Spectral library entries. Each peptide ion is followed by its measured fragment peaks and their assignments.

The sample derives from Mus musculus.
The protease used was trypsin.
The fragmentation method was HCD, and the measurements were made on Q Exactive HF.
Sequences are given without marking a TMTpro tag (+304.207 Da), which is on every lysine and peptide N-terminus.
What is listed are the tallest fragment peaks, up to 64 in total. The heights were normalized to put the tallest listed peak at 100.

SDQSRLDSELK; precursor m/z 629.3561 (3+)
1. 175.119|43
2. 212.420|32
3. 227.114|10
4. 230.170|61
5. 232.177|12
6. 233.180|26
7. 305.215|51 <cleaved tag>
8. 323.225|25
9. 388.288|21
10. 392.247|18 <b1>
11. 439.736|17 <b5++>
12. 451.320|100 <y1>
13. 452.283|11
14. 507.274|71 <b2>
15. 524.300|9
16. 553.792|51 <b7++>
17. 564.405|45 <y2>
18. 600.310|32
19. 635.333|25 <b3>
20. 661.829|29 <b9++>
21. 690.395|28 <y9++>
22. 693.446|10 <y3>
23. 727.377|11
24. 776.410|10
25. 780.480|43 <y4>
26. 854.450|13
27. 854.949|16
28. 856.959|15
29. 861.440|17 <b5-NH3>
30. 862.960|16
31. 863.460|50
32. 865.466|32
33. 865.968|51
34. 895.504|11 <y5>
35. 945.441|10
36. 946.439|33
37. 949.449|11
38. 950.454|15
39. 951.461|23
40. 1085.536|13
41. 1096.542|20
42. 1097.544|27
43. 1100.552|33
44. 1101.556|59
45. 1102.560|75
46. 1106.580|17 <b7>
47. 1201.622|10
48. 1202.618|11
49. 1219.644|17
50. 1223.660|13
51. 1224.663|15
52. 1322.649|11 <b9>
53. 1546.753|10
54. 1547.750|25
55. 1555.771|12
56. 1557.776|11
57. 1558.790|20
58. 1559.790|21
59. 1563.776|23
60. 1565.772|58
61. 1571.797|25
62. 1573.802|32
63. 1575.817|34
64. 1577.811|32
Conf.: 99%

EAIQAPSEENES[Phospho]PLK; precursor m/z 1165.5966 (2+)
1. 136.062|5
2. 138.055|12
3. 152.057|5
4. 168.066|3
5. 173.150|5
6. 175.119|6
7. 204.087|3
8. 227.066|5
9. 230.170|29
10. 233.181|4
11. 248.194|4
12. 250.119|3
13. 296.124|4
14. 301.466|3
15. 305.214|28 <cleaved tag>
16. 323.225|4
17. 388.288|15
18. 406.262|20 <a1>
19. 432.294|3
20. 433.254|3
21. 434.257|96 <b1>
22. 443.178|5 <internal PSEE>
23. 450.317|3
24. 451.230|3
25. 451.320|90 <y1>
26. 477.299|14 <a2>
27. 489.163|4
28. 505.294|100 <b2>
29. 557.220|5 <internal PSEEN>
30. 564.404|10 <y2>
31. 580.273|8
32. 590.383|22 <a3>
33. 618.205|4
34. 618.378|68 <b3>
35. 635.405|13
36. 660.454|3
37. 661.457|64 <y3>
38. 718.442|12 <a4>
39. 728.426|3 <b4-H2O>
40. 730.478|14 <y4-H3PO4>
41. 746.437|90 <b4>
42. 748.489|4
43. 773.485|6
44. 789.479|5 <a5>
45. 799.463|3 <b5-H2O>
46. 817.474|46 <b5>
47. 841.510|7
48. 842.368|9
49. 859.522|8 <y5-H3PO4>
50. 965.421|3
51. 973.565|6 <y6-H3PO4>
52. 1001.557|3 <b7>
53. 1068.426|13
54. 1102.608|6 <y7-H3PO4>
55. 1111.526|3
56. 1130.601|3 <b8>
57. 1259.642|3 <b9>
58. 1318.677|3 <y9-H3PO4>
59. 1397.721|4
60. 1398.714|4
61. 1415.734|19 <y10-H3PO4>
62. 1433.743|4
63. 1486.777|5 <y11-H3PO4>
64. 1597.809|3
Conf.: 99%

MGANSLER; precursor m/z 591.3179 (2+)
1. 136.076|10
2. 154.061|6
3. 157.061|5
4. 157.109|5 <y1-H2O>
5. 158.092|16 <y1-NH3>
6. 172.072|4
7. 173.129|5
8. 175.119|100 <y1>
9. 212.524|14
10. 212.554|5
11. 212.559|11
12. 212.564|8
13. 230.170|14
14. 233.180|7
15. 248.194|4
16. 269.124|10
17. 287.135|9 <y2-NH3>
18. 304.161|8 <y2>
19. 305.215|19 <cleaved tag>
20. 312.130|4
21. 323.225|7
22. 330.141|7 <internal GANS>
23. 374.193|7
24. 380.193|5
25. 383.198|5
26. 388.288|6
27. 392.247|5
28. 398.204|6
29. 408.260|6 <a1>
30. 417.245|5 <y3>
31. 420.239|5
32. 425.215|4
33. 436.255|16 <b1>
34. 451.320|16
35. 461.269|4
36. 479.279|12
37. 486.221|4
38. 493.276|16 <b2>
39. 504.277|10 <y4>
40. 536.320|5 <a3>
41. 548.374|7
42. 562.352|4
43. 564.314|20 <b3>
44. 601.295|9 <y5-NH3>
45. 618.321|5 <y5>
46. 678.357|22 <b4>
47. 730.406|13
48. 737.395|6 <a5>
49. 746.380|17 <y7>
50. 747.380|17 <b5-H2O>
51. 765.389|26 <b5>
52. 949.455|4
53. 952.465|4
54. 1003.465|13
55. 1004.467|14
56. 1006.476|8
57. 1007.472|11
58. 1008.479|13
59. 1009.485|15
60. 1020.492|36
61. 1021.491|58
62. 1024.502|38
63. 1025.504|43
64. 1026.509|52
Conf.: 99%

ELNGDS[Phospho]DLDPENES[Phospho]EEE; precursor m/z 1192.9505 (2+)
1. 136.062|27
2. 138.055|65
3. 148.061|13 <y1>
4. 152.057|33
5. 153.066|9
6. 168.066|12
7. 169.134|9
8. 171.077|10
9. 181.061|16
10. 195.077|13
11. 199.071|34
12. 199.108|25
13. 204.087|14
14. 212.609|26
15. 212.615|22
16. 213.087|9
17. 226.082|29
18. 227.103|52
19. 230.170|23
20. 241.082|56
21. 244.093|25
22. 259.093|48 <y2-H2O>
23. 282.108|23
24. 296.088|17
25. 305.215|35 <cleaved tag>
26. 310.103|38
27. 313.114|33
28. 323.225|9
29. 328.114|65
30. 341.146|41 <internal PEN>
31. 342.130|16 <internal DPE>
32. 352.114|10
33. 388.288|14
34. 389.109|10
35. 406.262|29 <a1>
36. 421.135|21
37. 425.167|9
38. 434.257|100 <b1>
39. 439.147|25
40. 442.158|12
41. 451.320|36
42. 457.157|10
43. 470.188|33 <internal PENE>
44. 475.167|32 <y4-H3PO4>
45. 519.346|10 <a2>
46. 522.183|14
47. 539.209|10
48. 547.341|33 <b2>
49. 550.178|12
50. 554.173|15
51. 661.385|36 <b3>
52. 662.343|10
53. 668.252|14
54. 718.253|16 <y6-H3PO4>
55. 718.405|11 <b4>
56. 775.425|12
57. 780.269|14
58. 833.433|24 <b5>
59. 927.320|9
60. 944.349|22 <y8-H3PO4>
61. 1017.481|47 <b7-H3PO4>
62. 1228.566|19
63. 1245.592|59 <b9-H3PO4>
64. 1263.603|9
Conf.: 99%

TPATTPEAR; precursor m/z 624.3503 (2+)
1. 136.062|27
2. 152.057|17
3. 157.109|7 <y1-H2O>
4. 158.093|17 <y1-NH3>
5. 167.082|6
6. 175.119|72 <y1>
7. 199.108|10 <internal TP>
8. 212.644|15
9. 225.043|8
10. 227.103|19 <internal PE>
11. 229.130|14 <y2-NH3>
12. 230.170|22
13. 233.180|8
14. 240.098|7
15. 246.156|100 <y2>
16. 252.134|11
17. 272.172|10
18. 279.154|7
19. 298.140|15 <internal PEA>
20. 305.215|29 <cleaved tag>
21. 320.673|8
22. 323.225|18
23. 335.171|7
24. 353.182|7
25. 362.236|23
26. 362.272|7
27. 371.193|7 <internal PATT>
28. 378.267|17 <a1>
29. 388.252|7
30. 388.288|6
31. 406.262|68 <b1>
32. 412.219|11
33. 420.241|12
34. 451.320|11
35. 455.225|29 <y4-NH3>
36. 472.252|20 <y4>
37. 473.206|12
38. 482.273|8
39. 548.373|7
40. 565.347|6
41. 574.353|13 <b3>
42. 606.379|9
43. 657.389|9 <b4-H2O>
44. 675.401|10 <b4>
45. 704.392|6
46. 758.439|9 <b5-H2O>
47. 776.449|8 <b5>
48. 798.410|7
49. 825.411|9 <y8-NH3>
50. 842.438|60 <y8>
51. 1018.531|6
52. 1043.529|12
53. 1046.542|6
54. 1047.543|10
55. 1048.546|10
56. 1049.548|12
57. 1069.530|8
58. 1074.551|7
59. 1075.551|9
60. 1086.556|16
61. 1087.555|35
62. 1090.567|25
63. 1091.569|34
64. 1092.573|46
Conf.: 99%